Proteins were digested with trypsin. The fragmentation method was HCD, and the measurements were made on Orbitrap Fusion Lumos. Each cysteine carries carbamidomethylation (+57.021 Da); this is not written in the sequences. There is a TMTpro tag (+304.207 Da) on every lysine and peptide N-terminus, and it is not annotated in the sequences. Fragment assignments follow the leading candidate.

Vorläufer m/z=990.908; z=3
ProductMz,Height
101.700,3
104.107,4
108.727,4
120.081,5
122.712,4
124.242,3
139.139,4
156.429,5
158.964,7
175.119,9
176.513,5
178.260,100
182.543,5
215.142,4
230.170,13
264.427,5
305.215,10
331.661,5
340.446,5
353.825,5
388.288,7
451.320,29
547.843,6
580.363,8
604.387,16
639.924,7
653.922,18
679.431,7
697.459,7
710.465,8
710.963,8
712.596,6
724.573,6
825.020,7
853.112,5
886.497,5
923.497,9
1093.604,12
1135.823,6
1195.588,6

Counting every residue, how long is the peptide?
Its length is 19 residues.

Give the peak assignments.
305.215 = tag ion, 451.320 = y1, 547.843 = b5^2, 580.363 = y2, 604.387 = b6^2, 653.922 = b7^2, 679.431 = y3, 710.465 = b8^2, 710.963 = b8^2 13C, 923.497 = y5, 1093.604 = y7

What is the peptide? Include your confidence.
#1 KAGQTLVLLDTEGLEDVEK 99%

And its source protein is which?
Guanylate-binding protein 1 (Gbp1, Q01514), residues 88 to 106 (not unique: other genes encoding it, 1).

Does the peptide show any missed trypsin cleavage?
Yes, 1: after K1.

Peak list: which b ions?
b5, b6, b7 and b8.